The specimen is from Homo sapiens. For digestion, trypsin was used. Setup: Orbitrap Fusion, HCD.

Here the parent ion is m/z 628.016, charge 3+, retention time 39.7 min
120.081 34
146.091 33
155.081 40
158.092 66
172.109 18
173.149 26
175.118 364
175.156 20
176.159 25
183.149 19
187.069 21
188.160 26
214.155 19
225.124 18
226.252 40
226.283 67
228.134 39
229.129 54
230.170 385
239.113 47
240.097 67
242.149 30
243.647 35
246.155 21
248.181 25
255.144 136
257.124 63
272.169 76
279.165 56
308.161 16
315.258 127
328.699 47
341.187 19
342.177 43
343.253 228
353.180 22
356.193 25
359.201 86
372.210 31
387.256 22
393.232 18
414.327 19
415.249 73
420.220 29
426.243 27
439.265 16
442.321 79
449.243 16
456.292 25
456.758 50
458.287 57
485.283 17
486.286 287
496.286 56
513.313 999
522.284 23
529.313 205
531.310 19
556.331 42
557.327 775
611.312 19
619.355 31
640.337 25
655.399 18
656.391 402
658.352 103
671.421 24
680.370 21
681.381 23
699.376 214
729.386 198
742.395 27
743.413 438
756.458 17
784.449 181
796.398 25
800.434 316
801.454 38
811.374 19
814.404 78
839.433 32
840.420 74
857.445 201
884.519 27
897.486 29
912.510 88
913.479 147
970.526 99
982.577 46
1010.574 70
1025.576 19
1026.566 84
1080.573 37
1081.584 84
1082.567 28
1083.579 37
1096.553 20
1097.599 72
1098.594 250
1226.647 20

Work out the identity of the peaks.
175.12,y1 +R
272.17,y2 +P
359.20,y3 +S
529.31,y5 +GL
658.35,y6 +E
729.39,y7 +A
857.45,y8 +Q
970.53,y9 +L
1098.59,y10 +Q
1226.65,y11 +Q
415.25,b2 +(tmt)-GQ
486.29,b3 +A
557.33,b4 +A
656.39,b5 +V
784.45,b6 +Q
912.51,b7 +Q
1025.58,b8 +L
158.09,y1-NH3
255.14,y2-NH3
341.19,y3-H2O
342.18,y3-NH3
228.13,y4-NH3++
640.34,y6-H2O
356.19,y7-H2O++
839.43,y8-H2O
840.42,y8-NH3
420.22,y8-H2O++
1080.57,y10-H2O
387.26,a2
458.29,a3
756.46,a6
187.07,internal EG
214.16,internal QL-CO
229.13,internal QQ-CO
242.15,internal QL
257.12,internal QQ
230.17,whole tag

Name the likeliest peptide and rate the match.
(tmt)-GQAAVQQLQAEGLSPR
Match probability: 99%
Lower-ranked matches: nothing close

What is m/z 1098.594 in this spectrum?
Ion y10 is the peak at m/z 1098.594: the last 10 residues (QLQAEGLSPR), charge 1+.